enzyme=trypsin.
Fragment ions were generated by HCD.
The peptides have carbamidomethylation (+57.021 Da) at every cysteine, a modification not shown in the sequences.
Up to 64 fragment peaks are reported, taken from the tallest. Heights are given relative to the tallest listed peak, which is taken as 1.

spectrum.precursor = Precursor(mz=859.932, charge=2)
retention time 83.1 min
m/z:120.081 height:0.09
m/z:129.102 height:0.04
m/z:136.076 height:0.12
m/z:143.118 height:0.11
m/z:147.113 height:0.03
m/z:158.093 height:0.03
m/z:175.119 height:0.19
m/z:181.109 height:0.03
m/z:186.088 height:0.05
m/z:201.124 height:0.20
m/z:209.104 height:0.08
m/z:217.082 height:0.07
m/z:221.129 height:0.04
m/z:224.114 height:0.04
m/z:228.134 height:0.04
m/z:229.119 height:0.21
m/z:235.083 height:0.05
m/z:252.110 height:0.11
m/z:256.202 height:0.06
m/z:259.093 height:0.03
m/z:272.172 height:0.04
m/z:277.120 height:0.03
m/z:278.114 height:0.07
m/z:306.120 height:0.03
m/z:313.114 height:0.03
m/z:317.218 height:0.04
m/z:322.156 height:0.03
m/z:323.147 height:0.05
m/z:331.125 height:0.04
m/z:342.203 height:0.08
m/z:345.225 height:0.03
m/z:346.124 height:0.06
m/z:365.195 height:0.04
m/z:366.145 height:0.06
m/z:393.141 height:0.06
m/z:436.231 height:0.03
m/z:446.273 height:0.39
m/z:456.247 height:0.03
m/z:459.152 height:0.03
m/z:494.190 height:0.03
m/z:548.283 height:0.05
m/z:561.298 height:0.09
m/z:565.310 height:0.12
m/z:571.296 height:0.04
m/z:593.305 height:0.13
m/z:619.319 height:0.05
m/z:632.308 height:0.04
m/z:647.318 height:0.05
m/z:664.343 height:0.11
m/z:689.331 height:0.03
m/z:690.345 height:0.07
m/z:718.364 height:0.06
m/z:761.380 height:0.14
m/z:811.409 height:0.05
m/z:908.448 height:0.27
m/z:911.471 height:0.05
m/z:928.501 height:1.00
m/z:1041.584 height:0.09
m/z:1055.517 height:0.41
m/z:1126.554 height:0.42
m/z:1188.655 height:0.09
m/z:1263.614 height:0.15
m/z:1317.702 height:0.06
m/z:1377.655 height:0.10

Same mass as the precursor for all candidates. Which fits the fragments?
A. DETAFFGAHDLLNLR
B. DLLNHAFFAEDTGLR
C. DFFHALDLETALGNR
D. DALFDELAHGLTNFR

B fits best. Matched fragment ions of the b and y series: 2 for A, 19 for B, 1 for C and 2 for D.

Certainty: 99%
Identified fragments:
120.081  immonium F
158.093  y1-NH3
175.119  y1
181.109  internal HA-CO
201.124  a2
209.104  internal HA
217.082  internal DT
224.114  internal NH-CO
228.134  internal LN
229.119  b2
252.110  internal NH
323.147  internal NHA
342.203  b3
345.225  y3
346.124  internal EDT
365.195  internal LNH
436.231  internal LNHA
446.273  y4
456.247  b4
561.298  y5
565.310  a5
593.305  b5
632.308  y11(2+)
647.318  b6-NH3
664.343  b6
689.331  y12(2+)
690.345  y6
761.380  y7
811.409  b7
908.448  y8
1055.517  y9
1126.554  y10
1263.614  y11
1377.655  y12